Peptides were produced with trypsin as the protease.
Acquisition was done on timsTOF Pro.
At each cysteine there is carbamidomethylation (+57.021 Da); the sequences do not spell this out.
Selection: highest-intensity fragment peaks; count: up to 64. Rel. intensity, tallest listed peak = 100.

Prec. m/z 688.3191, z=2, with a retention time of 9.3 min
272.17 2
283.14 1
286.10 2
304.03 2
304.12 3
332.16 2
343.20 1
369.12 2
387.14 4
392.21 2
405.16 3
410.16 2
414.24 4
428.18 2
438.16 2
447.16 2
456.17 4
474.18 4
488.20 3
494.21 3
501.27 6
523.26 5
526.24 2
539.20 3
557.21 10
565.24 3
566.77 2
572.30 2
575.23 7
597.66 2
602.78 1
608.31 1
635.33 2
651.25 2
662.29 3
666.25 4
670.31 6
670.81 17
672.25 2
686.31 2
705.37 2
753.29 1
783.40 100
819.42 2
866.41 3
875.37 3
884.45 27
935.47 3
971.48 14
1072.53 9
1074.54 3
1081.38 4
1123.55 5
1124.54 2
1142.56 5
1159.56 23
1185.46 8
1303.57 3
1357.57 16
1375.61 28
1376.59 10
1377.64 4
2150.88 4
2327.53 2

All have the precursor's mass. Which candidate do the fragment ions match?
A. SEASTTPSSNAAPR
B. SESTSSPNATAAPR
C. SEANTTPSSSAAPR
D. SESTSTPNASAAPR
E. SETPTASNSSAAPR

Candidate D, SESTSTPNASAAPR.

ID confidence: very high, 99%
Ion assignments: y2 272.17 | PNA internal 283.14 | b3-H2O 286.10 | y3 343.20 | y8++ 392.21 | b4 405.16 | y4 414.24 | b5-H2O 474.18 | y5 501.27 | y6 572.30 | b6-H2O 575.23 | y8 783.40 | b9 875.37 | y9 884.45 | y10 971.48 | y11 1072.53 | y12 1159.56